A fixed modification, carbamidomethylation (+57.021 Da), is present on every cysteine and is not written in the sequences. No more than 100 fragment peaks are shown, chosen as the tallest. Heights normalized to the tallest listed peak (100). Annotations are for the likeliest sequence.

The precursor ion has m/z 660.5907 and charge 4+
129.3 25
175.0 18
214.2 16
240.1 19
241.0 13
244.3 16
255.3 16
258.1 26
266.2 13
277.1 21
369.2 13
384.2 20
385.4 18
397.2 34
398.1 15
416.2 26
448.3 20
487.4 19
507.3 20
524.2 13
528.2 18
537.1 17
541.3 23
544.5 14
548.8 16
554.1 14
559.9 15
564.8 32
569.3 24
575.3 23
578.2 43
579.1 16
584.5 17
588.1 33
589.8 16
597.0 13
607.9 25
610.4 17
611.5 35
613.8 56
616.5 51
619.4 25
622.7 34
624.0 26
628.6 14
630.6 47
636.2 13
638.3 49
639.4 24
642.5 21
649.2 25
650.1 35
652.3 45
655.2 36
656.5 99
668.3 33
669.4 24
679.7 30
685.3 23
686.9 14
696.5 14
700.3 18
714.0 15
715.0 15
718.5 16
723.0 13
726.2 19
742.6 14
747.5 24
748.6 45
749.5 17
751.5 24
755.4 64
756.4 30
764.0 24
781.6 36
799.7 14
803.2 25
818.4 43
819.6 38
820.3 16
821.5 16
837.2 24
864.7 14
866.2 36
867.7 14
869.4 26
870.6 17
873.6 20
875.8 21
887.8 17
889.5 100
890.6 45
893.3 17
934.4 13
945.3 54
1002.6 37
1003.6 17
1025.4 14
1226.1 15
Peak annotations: y1 (175.0), y4 (416.2), y5 (487.4), y6 (616.5), y7 (747.5), y8 (818.4), y9 (889.5), y10 (1002.6), y20^2+ (945.3), y20^3+ (630.6), y21^3+ (668.3), y24^3+ (748.6), y26^2+ (1226.1), b4 (397.2), b7 (638.3), b8 (751.5), b10^2+ (448.3), b13^2+ (569.3), b17^2+ (755.4), b6-H2O (507.3), a4 (369.2), prec-H2O^4+ (656.5), b7 13C (639.4), y9 13C (890.6), y10 13C (1003.6)
Suggested sequence: MGHAGAIISGGKGGAEDKIAAMEAAGIR
Posterior probability: 99%
Other possibilities: nothing close
Modified residues: none
Matched intensity: 37%
Cleavages seen: 15 of 27
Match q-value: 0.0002
Protein match: Succinate--CoA ligase [ADP-forming] subunit alpha (sucD, A0AAX3WME1)
Observed mass: 2638.334 Da
Stretches of unproven order: M1-G2, H3-A4, G5-I7, S9-G10, G11-G13, G14-D17, A25-I27

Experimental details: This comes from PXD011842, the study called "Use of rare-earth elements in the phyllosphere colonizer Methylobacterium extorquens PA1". Source species: Methylorubrum extorquens PA1. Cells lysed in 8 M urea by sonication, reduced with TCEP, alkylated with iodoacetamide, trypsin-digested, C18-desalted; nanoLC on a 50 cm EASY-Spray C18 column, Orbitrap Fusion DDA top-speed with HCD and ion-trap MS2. The sample: strain: PA1; material: bacterial cells. For digestion, trypsin was used. Precursors were fragmented using HCD; instrument: Orbitrap Fusion. Fragments were measured at unit resolution, so match them within 0.5 m/z.